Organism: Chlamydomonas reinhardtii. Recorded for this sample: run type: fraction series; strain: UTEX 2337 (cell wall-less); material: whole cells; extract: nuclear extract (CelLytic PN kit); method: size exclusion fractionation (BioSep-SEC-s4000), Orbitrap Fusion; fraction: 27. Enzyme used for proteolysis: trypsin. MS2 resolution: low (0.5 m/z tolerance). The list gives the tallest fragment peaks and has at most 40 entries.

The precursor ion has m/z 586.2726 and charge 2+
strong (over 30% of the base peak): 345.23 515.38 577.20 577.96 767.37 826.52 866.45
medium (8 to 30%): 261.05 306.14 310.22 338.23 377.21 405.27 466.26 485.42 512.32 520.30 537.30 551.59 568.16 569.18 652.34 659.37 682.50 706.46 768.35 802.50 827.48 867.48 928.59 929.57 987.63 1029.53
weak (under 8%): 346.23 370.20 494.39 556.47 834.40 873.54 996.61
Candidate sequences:
- AAYVDDAQYR	99%
Mods: none
Molecular formula: C51H74N14O18
Mass error: +0.1 ppm
Cleavages seen: 7 of 9
Source protein: Putative copper assimilation accessory protein (CTR3, A8IAT7)
Measured neutral mass: 1170.531 Da
Explained peaks:
b3: 306.14
y2: 338.23
a4: 377.21
b4: 405.27
y3: 466.26
y8(2+): 515.38
b5: 520.30
y4: 537.30
precursor-18(2+): 577.20
y5: 652.34
b7: 706.46
y6: 767.37
y6 M+1: 768.35
b8: 834.40
y7: 866.45
y7 M+1: 867.48
y8: 1029.53